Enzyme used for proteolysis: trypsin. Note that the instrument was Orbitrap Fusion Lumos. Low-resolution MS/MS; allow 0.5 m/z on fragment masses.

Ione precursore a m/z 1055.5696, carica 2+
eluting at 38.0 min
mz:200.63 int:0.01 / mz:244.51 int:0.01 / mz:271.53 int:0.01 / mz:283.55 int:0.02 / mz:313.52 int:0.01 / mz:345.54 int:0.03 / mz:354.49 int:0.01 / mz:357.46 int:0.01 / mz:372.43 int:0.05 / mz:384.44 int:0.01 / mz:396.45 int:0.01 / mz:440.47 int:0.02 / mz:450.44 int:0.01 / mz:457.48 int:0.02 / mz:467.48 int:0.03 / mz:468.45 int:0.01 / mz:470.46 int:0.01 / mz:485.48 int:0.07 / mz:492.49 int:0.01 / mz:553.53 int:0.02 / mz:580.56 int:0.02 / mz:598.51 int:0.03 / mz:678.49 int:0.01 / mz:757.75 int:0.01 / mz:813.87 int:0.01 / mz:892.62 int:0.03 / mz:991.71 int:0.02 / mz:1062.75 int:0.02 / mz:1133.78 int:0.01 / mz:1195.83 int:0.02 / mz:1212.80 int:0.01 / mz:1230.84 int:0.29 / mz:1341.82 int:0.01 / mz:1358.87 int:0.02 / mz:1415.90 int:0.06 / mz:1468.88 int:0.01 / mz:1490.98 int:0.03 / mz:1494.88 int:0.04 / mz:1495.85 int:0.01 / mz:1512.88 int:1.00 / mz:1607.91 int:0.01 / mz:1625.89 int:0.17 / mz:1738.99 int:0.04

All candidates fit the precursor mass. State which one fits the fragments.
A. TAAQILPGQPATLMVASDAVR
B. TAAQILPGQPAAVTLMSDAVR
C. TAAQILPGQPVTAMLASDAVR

B

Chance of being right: 99%
Annotation: 345.54 y3, 372.43 b4, 457.48 a5, 467.48 b5-H2O, 485.48 b5, 580.56 b6-H2O, 598.51 b6, 892.62 y8, 991.71 y9, 1212.80 y12-H2O, 1230.84 y12, 1358.87 y13, 1494.88 y15-H2O, 1512.88 y15, 1625.89 y16, 1738.99 y17